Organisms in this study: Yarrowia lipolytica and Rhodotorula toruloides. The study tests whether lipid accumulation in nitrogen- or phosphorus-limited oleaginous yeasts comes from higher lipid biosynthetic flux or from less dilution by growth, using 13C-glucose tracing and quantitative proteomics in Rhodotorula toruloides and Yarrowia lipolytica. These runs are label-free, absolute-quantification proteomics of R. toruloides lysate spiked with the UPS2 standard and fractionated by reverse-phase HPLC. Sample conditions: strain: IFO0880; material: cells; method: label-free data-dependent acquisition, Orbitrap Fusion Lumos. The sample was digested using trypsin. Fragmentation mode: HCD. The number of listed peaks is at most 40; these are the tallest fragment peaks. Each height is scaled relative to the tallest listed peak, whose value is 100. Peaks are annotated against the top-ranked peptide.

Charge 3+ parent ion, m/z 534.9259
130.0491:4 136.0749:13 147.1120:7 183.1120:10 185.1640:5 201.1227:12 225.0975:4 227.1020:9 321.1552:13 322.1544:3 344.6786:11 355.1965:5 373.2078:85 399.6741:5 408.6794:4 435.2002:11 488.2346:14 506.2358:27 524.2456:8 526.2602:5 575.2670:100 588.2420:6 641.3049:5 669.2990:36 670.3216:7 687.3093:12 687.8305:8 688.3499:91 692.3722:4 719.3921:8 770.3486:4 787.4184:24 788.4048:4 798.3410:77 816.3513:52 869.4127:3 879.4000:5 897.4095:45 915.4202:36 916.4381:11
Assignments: 147.1120 is y1 +K, 373.2078 is y3 +PE, 488.2346 is y4 +D, 575.2670 is y5 +S, 688.3499 is y6 +L, 344.6786 is y6++, 787.4184 is y7 +V, 687.8305 is y12++, 524.2456 is b5, 687.3093 is b6 +Y, 816.3513 is b7 +E, 408.6794 is b7++, 915.4202 is b8 +V, 355.1965 is y3-H2O, 435.2002 is b4-H2O, 506.2358 is b5-H2O, 669.2990 is b6-H2O, 798.3410 is b7-H2O, 399.6741 is b7-H2O++, 897.4095 is b8-H2O, 201.1227 is a2, 225.0975 is int(SH), 227.1020 is int(PE), 136.0749 is Imm-Y
Candidate: EVSHAYEVLSDPEK [99%]
PTMs: none | Precursor mass error: -0.9 ppm | Backbone bonds with an ion: 9 of 13 | Precursor neutral mass: 1601.756 Da